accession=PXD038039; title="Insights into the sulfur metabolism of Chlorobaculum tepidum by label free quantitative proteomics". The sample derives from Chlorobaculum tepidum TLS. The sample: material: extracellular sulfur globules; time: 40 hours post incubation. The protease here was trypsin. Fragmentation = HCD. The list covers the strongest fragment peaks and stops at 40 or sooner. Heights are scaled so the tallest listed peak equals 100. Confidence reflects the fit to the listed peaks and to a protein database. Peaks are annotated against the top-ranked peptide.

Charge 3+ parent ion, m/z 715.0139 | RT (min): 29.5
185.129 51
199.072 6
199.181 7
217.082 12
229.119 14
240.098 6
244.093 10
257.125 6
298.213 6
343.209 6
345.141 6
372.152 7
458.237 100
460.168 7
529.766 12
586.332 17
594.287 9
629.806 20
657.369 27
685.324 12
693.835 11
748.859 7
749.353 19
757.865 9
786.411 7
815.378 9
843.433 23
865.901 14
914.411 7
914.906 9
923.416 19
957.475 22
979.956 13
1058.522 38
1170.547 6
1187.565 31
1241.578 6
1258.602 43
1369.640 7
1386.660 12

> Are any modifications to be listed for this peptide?
No.

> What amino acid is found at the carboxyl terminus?
That is aspartate (D).

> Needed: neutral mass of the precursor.
It is 2142.020 Da, since (m/z − 1.00728) × 3 gives that value.

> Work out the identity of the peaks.
458.237,y(4)
586.332,y(5)
657.369,y(6)
786.411,y(7)
843.433,y(8)
957.475,y(9)
1058.522,y(10)
529.766,y(10)^2+
1187.565,y(11)
594.287,y(11)^2+
1258.602,y(12)
629.806,y(12)^2+
1386.660,y(13)
693.835,y(13)^2+
757.865,y(14)^2+
815.378,y(15)^2+
865.901,y(16)^2+
923.416,y(17)^2+
979.956,y(18)^2+
185.129,b(2)
298.213,b(3)
1170.547,y(11)-NH3
1241.578,y(12)-NH3
1369.640,y(13)-NH3
685.324,y(13)-NH3^2+
748.859,y(14)-H2O^2+
749.353,y(14)-NH3^2+
914.411,y(17)-H2O^2+
914.906,y(17)-NH3^2+
199.072,internal-DT-H2O
217.082,internal-DT
229.119,internal-LD
244.093,internal-DQ
257.125,internal-QQ
345.141,internal-TDQ
372.152,internal-DQQ
460.168,internal-DTDQ

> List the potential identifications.
* ALLDTDQQAETNGEAKPARD - very strong

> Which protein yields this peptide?
Polyribonucleotide nucleotidyltransferase (pnp, Q8KBY3), residues 714 to 733.

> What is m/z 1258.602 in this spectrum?
Ion y(12) is the peak at m/z 1258.602: the last 12 residues (AETNGEAKPARD), charge 1+.

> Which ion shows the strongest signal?
At m/z 458.237: y(4), corresponding to the last 4 residues (PARD), charge 1+.